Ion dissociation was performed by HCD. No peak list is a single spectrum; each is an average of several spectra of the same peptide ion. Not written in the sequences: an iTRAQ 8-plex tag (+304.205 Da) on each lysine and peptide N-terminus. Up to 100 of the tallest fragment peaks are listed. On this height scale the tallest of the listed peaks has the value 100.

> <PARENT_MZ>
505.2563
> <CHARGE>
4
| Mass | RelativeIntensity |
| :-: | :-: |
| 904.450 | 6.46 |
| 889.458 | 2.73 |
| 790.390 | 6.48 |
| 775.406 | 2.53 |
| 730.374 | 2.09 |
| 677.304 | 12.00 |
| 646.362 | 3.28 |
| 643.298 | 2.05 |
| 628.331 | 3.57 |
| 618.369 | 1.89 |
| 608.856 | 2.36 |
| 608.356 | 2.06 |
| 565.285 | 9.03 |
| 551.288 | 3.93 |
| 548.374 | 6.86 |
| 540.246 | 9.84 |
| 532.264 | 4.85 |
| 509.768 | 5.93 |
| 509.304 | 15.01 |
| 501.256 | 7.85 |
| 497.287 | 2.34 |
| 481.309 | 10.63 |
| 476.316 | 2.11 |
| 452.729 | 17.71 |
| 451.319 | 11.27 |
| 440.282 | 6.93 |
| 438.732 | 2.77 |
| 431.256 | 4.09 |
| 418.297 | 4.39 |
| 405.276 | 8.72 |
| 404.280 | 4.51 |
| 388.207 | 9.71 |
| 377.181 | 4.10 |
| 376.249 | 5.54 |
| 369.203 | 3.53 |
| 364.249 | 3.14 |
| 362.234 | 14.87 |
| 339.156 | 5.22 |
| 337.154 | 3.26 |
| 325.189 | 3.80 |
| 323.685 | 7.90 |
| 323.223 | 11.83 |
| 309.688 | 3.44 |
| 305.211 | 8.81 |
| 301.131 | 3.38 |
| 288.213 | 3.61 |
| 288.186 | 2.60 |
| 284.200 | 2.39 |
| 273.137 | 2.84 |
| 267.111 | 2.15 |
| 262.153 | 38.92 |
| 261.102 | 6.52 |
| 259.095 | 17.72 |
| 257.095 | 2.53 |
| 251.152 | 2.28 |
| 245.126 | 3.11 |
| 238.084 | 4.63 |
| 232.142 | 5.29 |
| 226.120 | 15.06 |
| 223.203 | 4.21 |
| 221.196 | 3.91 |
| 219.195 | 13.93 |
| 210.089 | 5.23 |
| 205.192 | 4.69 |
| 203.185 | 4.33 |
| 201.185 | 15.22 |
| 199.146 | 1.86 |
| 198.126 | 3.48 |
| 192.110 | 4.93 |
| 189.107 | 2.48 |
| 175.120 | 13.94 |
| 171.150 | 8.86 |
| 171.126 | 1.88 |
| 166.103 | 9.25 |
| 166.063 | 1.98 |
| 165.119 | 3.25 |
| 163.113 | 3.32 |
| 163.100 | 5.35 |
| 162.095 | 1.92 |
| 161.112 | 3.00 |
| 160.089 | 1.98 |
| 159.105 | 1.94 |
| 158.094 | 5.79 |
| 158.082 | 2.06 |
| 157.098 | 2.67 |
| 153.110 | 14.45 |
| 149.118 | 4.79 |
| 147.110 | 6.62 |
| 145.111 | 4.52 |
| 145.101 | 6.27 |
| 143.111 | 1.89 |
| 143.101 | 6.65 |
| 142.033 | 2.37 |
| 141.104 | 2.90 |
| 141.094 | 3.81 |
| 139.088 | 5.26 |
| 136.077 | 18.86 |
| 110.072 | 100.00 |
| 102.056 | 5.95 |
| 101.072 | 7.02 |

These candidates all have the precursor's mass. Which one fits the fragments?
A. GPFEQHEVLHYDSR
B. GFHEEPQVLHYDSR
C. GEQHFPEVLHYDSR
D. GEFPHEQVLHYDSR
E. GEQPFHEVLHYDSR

Pick B, GFHEEPQVLHYDSR. Matched b and y ions per candidate: 11 for A, 18 for B, 11 for C, 11 for D and 11 for E.

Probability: 99%
Explained peaks: [(101.072, "imm Q"), (102.056, "imm E"), (110.072, "imm H"), (136.077, "imm Y"), (158.094, "y1-NH3"), (175.120, "y1"), (198.126, "int PQ-CO"), (226.120, "int PQ"), (245.126, "y2-NH3"), (251.152, "int LH"), (259.095, "int EE"), (262.153, "y2"), (267.111, "int HE"), (273.137, "int HY-CO"), (301.131, "int HY"), (305.211, "intact tag"), (323.685, "b3++"), (325.189, "int PQV"), (339.156, "y5++"), (362.234, "b1"), (377.181, "y3"), (388.207, "b4++"), (452.729, "b5++"), (481.309, "a2"), (501.256, "b6++"), (509.304, "b2"), (540.246, "y4"), (565.285, "b7++"), (618.369, "a3"), (646.362, "b3"), (677.304, "y5"), (775.406, "b4"), (790.390, "y6"), (889.458, "y7"), (904.450, "b5")]